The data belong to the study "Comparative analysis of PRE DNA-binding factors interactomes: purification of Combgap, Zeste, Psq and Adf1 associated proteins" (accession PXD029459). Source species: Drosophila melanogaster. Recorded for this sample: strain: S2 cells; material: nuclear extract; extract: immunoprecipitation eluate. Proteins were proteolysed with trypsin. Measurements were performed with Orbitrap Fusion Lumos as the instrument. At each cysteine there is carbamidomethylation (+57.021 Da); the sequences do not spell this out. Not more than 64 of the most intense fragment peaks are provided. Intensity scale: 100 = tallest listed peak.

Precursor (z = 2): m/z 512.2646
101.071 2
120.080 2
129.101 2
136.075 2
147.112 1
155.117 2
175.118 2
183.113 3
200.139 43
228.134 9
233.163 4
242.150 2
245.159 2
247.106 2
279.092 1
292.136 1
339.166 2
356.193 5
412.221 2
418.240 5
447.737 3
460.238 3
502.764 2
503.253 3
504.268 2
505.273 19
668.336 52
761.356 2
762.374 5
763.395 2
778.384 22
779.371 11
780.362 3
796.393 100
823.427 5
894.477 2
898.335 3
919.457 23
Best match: NIQYSGSVR
Match probability: 99%
Molecular formula: C43H70N14O15
From protein: Sodium/potassium-transporting ATPase subunit beta-1 (nrv1, Q24046)
Observed mass: 1022.515 Da
Residues whose order the peaks leave open: N1-I2, G6-V8
Marked peaks: 101.071: imm. Q; 136.075: imm. Y; 175.118: y_1+; 200.139: a_2+; 228.134: b_2+; 242.150: internal IQ; 339.166: b_3-NH3+; 356.193: b_3+; 418.240: y_4+; 505.273: y_5+; 668.336: y_6+; 778.384: y_7-H2O+; 779.371: y_7-NH3+; 796.393: y_7+